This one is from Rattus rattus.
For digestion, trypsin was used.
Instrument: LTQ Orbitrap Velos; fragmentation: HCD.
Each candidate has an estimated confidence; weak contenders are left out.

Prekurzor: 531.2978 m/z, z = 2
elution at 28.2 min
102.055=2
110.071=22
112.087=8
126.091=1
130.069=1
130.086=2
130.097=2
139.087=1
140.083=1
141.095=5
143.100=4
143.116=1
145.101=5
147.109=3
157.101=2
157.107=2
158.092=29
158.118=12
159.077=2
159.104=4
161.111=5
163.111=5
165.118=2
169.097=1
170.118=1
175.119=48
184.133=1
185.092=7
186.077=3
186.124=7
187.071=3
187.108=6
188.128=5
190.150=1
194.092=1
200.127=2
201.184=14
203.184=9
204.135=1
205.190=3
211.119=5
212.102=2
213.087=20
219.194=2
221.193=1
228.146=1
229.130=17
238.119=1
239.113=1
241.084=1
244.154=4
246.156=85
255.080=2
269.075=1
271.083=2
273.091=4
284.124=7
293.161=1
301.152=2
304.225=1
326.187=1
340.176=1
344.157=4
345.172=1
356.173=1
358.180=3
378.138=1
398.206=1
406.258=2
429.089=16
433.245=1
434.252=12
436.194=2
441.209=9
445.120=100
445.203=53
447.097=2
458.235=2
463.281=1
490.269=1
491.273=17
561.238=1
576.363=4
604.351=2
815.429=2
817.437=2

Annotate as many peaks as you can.
ion	m/z
y1	175.119
y2	246.156
y4	458.235
b1	434.252
b2	491.273
b3	604.351
y1-H2O	157.107
y1-NH3	158.092
y2-H2O	228.146
y2-NH3	229.130
y3-NH3	344.157
y4-NH3	441.209
a1	406.258
a2	463.281
a3	576.363
internal PDA	284.124
imm E	102.055
imm R-NH3	112.087

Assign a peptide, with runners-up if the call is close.
[iTRAQ8plex]-EGIPDAR (0.98)

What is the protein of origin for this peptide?
Complement C3 (C3, P01026, Rattus norvegicus), residues 428 to 434.

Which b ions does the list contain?
b1, b2 and b3.

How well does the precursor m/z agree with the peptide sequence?
Theory gives m/z 531.2983; the error is then -0.9 ppm.